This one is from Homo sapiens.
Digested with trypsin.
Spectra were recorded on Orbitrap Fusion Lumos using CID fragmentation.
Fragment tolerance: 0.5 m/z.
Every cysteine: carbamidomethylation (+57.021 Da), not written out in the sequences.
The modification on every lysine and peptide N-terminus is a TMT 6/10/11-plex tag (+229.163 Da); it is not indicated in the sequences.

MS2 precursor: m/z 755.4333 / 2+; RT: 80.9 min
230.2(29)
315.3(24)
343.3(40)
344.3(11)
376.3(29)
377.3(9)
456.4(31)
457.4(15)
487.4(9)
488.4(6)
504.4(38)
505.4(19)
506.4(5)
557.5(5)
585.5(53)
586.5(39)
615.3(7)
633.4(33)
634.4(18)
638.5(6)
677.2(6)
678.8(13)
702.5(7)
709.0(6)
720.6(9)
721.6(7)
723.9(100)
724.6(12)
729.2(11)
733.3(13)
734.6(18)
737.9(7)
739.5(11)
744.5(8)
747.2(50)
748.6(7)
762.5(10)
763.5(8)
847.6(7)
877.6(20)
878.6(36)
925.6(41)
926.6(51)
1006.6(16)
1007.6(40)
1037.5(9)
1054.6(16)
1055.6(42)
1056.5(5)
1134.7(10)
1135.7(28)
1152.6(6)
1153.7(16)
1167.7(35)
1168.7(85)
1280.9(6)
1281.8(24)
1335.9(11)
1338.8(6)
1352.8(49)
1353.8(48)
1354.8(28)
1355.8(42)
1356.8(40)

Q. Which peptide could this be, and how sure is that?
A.
1. ILEYEEQK: 99%

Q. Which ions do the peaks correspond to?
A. 315.3 (a1), 343.3 (b1), 376.3 (y1), 377.3 (y1 isotope), 456.4 (b2), 487.4 (y2-17), 504.4 (y2), 557.5 (a3), 585.5 (b3), 615.3 (y3-18), 633.4 (y3), 634.4 (y3 isotope), 744.5 (y4-18), 748.6 (b4), 762.5 (y4), 877.6 (b5), 925.6 (y5), 1006.6 (b6), 1037.5 (y6-17), 1054.6 (y6), 1134.7 (b7), 1167.7 (y7)